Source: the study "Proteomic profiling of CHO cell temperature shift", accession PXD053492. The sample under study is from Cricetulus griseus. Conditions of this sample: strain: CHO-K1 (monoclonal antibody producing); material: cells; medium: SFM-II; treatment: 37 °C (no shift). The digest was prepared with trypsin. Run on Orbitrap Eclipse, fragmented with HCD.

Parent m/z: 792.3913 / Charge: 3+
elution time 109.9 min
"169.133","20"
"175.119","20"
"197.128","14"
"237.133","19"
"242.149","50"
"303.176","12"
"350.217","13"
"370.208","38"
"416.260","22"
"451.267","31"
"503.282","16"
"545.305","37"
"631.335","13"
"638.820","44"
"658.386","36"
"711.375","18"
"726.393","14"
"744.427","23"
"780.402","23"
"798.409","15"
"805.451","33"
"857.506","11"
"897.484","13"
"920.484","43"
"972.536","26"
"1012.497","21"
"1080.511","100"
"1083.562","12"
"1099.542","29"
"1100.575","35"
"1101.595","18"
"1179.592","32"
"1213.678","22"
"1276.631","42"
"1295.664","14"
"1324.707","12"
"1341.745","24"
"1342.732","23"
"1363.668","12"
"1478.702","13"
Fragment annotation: y1 = 175.119, y2 = 303.176, y3 = 416.260, y4 = 545.305, y5 = 658.386, y6 = 805.451, y7 = 920.484, y8 = 1080.511, y9 = 1179.592, y10 = 1276.631, y10^2 = 638.820, y11 = 1363.668, y12 = 1478.702, b2 = 237.133, b3 = 350.217, b4 = 451.267, b6 = 711.375, b7 = 798.409, b8 = 897.484, b9 = 1012.497, b10 = 1099.542, b12 = 1295.664, b7-H2O = 780.402, int(PV-CO) = 169.133, int(PV) = 197.128
First choice: VHLTPYSVDSPVC[Carbamidomethyl]DFLELQR
Assignment confidence: secure, 99%
Monoisotopic mass: 2374.1627 Da
Precursor mass error: -4.5 ppm
Share of listed intensity explained: 67%
Cleavages seen: 17 of 19
Order not shown by the fragments: V1-H2, P5-Y6
Another precursor seems to contribute: IQQLQDILQDLQK [z=2] - b2 = 242.149, b3 = 370.208, y4 = 503.282, y5 = 631.335, y6 = 744.427, y7 = 857.506, y8 = 972.536, y10 = 1213.678